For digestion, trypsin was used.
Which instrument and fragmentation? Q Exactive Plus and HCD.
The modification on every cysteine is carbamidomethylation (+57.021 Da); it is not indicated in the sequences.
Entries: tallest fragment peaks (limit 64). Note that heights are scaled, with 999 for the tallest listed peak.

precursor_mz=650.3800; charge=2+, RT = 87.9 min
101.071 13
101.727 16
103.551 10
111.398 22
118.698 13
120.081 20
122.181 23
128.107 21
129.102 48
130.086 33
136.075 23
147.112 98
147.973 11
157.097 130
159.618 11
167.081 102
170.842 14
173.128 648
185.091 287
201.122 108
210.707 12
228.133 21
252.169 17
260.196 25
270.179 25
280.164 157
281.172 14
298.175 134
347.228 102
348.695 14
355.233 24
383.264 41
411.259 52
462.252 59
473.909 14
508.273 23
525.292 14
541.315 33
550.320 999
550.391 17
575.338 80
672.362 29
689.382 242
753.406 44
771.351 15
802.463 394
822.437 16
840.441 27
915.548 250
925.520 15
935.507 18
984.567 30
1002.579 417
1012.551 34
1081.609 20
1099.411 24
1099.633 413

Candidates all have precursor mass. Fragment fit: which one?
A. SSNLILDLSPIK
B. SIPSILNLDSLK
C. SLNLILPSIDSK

Option B, SIPSILNLDSLK.

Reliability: very high
Explained peaks: 550.32 y10(2+); 173.13 a2; 1002.58 y9; 1099.63 y10; 802.46 y7; 185.09 int(PS); 915.55 y8; 689.38 y6; 280.16 b3-H2O; 298.18 b3; 157.10 int(PS-CO); 201.12 b2; 347.23 y3; 167.08 int(PS-H2O); 147.11 y1; 575.34 y5; 462.25 y4; 411.26 int(IPSI); 129.10 y1-H2O; 130.09 y1-NH3; 541.32 y10-H2O(2+); 984.57 y9-H2O; 270.18 a3; 260.20 y2; 228.13 int(LN)